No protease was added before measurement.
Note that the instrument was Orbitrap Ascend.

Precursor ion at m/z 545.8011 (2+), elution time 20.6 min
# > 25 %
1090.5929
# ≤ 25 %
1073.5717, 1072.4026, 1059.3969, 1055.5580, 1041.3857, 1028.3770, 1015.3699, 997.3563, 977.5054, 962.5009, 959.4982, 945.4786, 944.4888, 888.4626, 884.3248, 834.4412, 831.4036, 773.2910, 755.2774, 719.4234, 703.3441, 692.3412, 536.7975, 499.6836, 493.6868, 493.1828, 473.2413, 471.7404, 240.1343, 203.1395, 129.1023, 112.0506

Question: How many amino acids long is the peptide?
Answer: The peptide has 9 residues.

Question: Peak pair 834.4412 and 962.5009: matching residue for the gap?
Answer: Delta = 128.0597; match: glutamine (Q) (residue mass 128.0586).

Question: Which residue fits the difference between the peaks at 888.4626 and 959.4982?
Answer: gap=71.0356; residue=alanine (A); residue mass=71.0371

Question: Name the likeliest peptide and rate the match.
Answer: KQDKKEMAI 0.99

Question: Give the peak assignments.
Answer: 203.1395 = y_2; 834.4412 = y_7; 962.5009 = y_8; 888.4626 = b_7; 959.4982 = b_8; 944.4888 = y_8-H2O; 945.4786 = y_8-NH3; 473.2413 = y_8-NH3^2; 240.1343 = b_2-NH3; 471.7404 = b_8-NH3^2; 536.7975 = p-H2O^2; 1090.5929 = p

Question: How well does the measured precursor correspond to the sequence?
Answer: theoretical_mz=545.7999; error=+2.2 ppm.

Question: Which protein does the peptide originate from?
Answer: Tetratricopeptide repeat protein 1 (TTC1, Q99614), residues 167 to 175.